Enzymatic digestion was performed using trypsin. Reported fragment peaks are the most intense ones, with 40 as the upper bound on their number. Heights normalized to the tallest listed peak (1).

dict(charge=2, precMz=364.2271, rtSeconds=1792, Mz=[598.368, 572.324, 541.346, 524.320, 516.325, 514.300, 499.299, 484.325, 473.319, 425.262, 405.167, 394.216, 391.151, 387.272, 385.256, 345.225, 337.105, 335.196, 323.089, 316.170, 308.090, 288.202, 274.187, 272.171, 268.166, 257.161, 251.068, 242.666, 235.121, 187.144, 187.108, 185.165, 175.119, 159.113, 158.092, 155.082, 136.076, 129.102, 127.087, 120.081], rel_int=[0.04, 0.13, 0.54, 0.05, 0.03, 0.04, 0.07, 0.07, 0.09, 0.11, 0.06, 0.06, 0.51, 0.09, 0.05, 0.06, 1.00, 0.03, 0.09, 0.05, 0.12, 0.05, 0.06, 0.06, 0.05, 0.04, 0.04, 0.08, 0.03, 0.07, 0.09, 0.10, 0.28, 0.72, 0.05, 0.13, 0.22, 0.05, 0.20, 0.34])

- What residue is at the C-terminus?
  Arginine, R.

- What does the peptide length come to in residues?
  Residue count: 7.

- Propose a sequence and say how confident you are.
  SVGPIVR
Est. probability: 99%

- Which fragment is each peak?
  159.113	a2
541.346	y5
175.119	y1
187.108	b2
387.272	y3
242.666	y4^2
484.325	y4
274.187	y2
524.320	y5-NH3
268.166	internal GPI
158.092	y1-NH3
257.161	y2-NH3